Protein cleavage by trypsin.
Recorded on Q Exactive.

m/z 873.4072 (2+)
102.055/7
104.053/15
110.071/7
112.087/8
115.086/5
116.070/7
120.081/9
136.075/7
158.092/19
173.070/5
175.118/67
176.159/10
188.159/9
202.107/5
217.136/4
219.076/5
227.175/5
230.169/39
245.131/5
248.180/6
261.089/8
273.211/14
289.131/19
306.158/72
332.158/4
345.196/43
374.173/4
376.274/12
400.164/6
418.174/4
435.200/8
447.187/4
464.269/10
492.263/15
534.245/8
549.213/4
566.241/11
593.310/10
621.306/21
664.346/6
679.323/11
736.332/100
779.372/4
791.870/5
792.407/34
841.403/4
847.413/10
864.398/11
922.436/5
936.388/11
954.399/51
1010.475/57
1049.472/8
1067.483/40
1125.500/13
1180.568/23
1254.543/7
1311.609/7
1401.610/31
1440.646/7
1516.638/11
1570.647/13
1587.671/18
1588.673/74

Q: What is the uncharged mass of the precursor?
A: That works out to 1744.800 Da: (m/z − 1.00728) × 2.

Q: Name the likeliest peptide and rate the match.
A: (tmt)-DFEDW(ox)LLM(ox)EMR, probability 98%

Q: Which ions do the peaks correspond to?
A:
y1 +R	175.118
y2 +M	306.158
y3 +E	435.200
y7	1010.475
y8 +D	1125.500
y9 +E	1254.543
y10 +F	1401.610
b1 +(tmt)-D	345.196
b2 +F	492.263
b3 +E	621.306
b4 +D	736.332
b8	1311.609
b9 +E	1440.646
y1-NH3	158.092
y2-NH3	289.131
y3-NH3	418.174
a2	464.269
a3	593.310
precursor-CH4SO++	841.403
precursor-H2O++	864.398
int(LL)	227.175
int(EM)	261.089
immonium E	102.055
immonium M	104.053
immonium R-NH3	112.087
immonium F	120.081
intact tag	230.169

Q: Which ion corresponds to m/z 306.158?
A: Ion y2 is the peak at m/z 306.158: the last 2 residues (MR), charge 1+.

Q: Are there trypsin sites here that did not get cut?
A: No, none.